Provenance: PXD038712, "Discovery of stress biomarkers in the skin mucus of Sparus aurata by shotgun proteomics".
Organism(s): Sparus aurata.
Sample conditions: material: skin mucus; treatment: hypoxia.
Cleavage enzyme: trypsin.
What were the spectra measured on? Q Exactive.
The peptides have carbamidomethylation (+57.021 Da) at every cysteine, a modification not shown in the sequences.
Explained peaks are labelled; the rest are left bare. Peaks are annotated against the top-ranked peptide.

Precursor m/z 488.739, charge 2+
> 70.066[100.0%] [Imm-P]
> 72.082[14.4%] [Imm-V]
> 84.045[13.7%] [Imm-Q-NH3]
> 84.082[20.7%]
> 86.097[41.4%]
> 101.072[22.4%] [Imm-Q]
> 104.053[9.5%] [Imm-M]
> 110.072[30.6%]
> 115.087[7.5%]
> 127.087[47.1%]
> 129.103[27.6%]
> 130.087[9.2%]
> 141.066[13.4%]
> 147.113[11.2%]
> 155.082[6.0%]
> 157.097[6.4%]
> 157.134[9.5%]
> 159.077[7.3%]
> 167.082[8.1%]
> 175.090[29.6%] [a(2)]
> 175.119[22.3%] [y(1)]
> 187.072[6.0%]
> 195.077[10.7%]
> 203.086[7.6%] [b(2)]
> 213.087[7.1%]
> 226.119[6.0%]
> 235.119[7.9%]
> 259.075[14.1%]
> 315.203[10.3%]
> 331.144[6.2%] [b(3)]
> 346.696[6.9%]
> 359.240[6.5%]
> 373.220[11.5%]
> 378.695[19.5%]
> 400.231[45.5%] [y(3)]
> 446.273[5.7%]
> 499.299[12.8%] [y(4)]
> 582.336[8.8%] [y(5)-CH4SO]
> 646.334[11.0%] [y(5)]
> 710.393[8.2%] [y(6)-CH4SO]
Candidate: AMQM[Oxidation]VPQR
Match probability: 99%
Runners-up: none in contention
PTMs: oxidation on M4
Calculated monoisotopic mass: 975.4630 Da
Bond coverage: 5 of 7
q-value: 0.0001
Species: Sparus aurata
Order taken from the database: A1-M2, P6-Q7